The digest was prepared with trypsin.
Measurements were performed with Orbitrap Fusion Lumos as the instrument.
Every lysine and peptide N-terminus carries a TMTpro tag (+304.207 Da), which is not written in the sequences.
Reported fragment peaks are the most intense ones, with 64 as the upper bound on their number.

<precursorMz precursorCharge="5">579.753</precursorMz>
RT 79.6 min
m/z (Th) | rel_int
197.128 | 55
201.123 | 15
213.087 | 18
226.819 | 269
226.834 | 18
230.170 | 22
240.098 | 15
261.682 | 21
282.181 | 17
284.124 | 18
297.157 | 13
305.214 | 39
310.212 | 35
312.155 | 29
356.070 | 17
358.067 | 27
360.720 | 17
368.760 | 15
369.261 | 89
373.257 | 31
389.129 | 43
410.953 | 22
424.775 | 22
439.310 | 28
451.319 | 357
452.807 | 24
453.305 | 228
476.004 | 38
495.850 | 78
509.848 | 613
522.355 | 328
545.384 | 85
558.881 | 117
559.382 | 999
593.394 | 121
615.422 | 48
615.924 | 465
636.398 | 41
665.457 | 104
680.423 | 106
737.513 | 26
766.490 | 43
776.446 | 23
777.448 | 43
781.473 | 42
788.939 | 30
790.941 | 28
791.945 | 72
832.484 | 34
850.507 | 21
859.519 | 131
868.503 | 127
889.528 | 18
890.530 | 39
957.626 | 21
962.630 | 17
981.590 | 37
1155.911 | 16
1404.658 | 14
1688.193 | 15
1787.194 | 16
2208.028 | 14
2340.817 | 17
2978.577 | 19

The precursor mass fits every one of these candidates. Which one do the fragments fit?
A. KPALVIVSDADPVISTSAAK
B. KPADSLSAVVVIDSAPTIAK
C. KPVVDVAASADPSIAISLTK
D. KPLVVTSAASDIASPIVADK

(A)

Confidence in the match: very strong
Interpreted peaks: 197.13 is internal PV, 201.12 is internal IS, 213.09 is internal DP, 261.68 is y2++, 282.18 is internal PAL, 284.12 is internal ADP, 305.21 is cleaved tag, 310.21 is internal PVI, 312.16 is internal DPV, 369.26 is b1++, 389.13 is internal SDAD, 451.32 is y1, 453.31 is b3++, 509.85 is b4++, 522.36 is y2, 559.38 is b5++, 593.39 is y3, 615.92 is b6++, 665.46 is b7++, 680.42 is y4, 737.51 is b1, 766.49 is b9++, 781.47 is y5, 859.52 is b11++, 868.50 is y6, 981.59 is y7